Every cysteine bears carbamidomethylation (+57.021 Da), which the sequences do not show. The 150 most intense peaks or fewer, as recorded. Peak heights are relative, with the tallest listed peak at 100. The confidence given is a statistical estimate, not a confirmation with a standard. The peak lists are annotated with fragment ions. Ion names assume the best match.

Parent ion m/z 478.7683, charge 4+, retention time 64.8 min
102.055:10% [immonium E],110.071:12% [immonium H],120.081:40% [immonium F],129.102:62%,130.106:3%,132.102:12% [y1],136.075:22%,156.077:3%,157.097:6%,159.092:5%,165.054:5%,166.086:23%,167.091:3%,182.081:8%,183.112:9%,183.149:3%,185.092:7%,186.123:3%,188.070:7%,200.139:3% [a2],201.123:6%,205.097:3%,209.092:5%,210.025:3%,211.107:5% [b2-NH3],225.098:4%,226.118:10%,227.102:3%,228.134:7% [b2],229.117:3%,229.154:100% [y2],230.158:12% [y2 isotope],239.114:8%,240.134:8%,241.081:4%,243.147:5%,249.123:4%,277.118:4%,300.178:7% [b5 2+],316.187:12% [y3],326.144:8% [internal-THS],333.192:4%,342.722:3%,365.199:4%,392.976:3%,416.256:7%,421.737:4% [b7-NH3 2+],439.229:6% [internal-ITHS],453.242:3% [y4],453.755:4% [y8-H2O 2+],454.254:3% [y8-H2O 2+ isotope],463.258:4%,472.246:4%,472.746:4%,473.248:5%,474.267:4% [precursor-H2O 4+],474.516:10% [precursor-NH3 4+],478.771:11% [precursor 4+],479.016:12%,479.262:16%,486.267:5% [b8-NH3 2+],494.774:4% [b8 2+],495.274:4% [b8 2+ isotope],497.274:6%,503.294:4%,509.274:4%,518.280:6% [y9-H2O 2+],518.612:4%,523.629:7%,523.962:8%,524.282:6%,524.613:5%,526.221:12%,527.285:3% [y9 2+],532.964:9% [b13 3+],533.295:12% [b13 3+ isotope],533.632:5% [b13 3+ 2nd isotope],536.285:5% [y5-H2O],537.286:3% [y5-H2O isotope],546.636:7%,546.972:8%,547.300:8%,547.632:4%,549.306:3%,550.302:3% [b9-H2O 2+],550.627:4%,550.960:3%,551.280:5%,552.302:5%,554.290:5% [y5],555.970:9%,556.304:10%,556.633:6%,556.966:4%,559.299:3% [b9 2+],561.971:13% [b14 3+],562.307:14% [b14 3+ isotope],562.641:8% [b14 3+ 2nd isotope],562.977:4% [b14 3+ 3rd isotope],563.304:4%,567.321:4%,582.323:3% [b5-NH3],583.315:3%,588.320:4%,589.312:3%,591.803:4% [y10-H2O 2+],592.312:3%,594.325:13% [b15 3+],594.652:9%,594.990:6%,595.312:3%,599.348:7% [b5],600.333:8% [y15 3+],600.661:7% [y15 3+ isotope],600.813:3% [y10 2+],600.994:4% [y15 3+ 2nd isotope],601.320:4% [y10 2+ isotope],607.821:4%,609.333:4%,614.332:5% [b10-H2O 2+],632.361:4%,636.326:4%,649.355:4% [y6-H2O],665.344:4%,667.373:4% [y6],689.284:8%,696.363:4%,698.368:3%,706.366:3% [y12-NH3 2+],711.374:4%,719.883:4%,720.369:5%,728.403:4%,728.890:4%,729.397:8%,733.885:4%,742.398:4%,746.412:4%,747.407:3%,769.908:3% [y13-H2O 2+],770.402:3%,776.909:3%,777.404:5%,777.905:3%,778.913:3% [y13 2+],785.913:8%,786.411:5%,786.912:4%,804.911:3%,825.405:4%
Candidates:
#1 LNKKDLFEEKITHSPL (confidence 0.99)
Modified residues: none; Chemical formula: C87H142N22O26; Calculated monoisotopic mass: 1911.0466 Da; Cleavages seen: 14 of 15; From protein: Guanine nucleotide-binding protein G(i) subunit alpha-2 (GNAI2, P04899); Protein positions: 269-284; Order not shown by the fragments: K4-D5

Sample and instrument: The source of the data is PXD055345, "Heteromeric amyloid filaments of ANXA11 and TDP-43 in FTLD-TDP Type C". Source organism: Homo sapiens. Conditions of this sample: material: prefrontal cortex, sarkosyl-insoluble filament extract; clinical group: FTLD-TDP type C; extract: sarkosyl-insoluble, chymotrypsin digest; fraction: 1. The digestion used chymotrypsin. Mass spectrometer: Q Exactive Plus. Fragmentation method: HCD.